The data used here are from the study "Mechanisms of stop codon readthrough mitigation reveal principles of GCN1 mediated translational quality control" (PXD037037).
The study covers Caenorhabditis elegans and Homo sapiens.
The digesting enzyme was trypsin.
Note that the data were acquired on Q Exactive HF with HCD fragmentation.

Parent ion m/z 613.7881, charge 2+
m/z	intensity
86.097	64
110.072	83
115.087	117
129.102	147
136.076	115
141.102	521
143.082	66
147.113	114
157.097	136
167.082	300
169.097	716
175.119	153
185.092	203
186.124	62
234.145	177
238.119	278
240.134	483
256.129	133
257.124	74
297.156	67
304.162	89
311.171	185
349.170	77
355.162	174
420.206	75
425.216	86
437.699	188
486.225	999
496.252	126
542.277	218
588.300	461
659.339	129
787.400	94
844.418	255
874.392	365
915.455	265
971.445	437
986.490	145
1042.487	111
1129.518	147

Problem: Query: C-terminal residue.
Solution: R (arginine).

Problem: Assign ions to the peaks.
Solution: 175.119 (y1); 304.162 (y2); 874.392 (y7); 437.699 (y7++); 971.445 (y8); 486.225 (y8++); 1042.487 (y9); 1129.518 (y10); 185.092 (b2); 256.129 (b3); 167.082 (b2-H2O); 238.119 (b3-H2O); 157.097 (a2); 141.102 (internal AP-CO); 169.097 (internal AP)

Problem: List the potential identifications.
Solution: {"PSAPPTNEEER": 0.99}

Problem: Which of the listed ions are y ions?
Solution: y1, y2, y7, y8, y9 and y10.

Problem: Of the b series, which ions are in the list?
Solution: b2 and b3.

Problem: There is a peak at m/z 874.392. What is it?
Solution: The peak at m/z 874.392 belongs to y7, i.e. the last 7 residues (PTNEEER), charge 1+.

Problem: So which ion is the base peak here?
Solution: What appears at m/z 486.225 is y8++, namely the last 8 residues (PPTNEEER), charge 2+.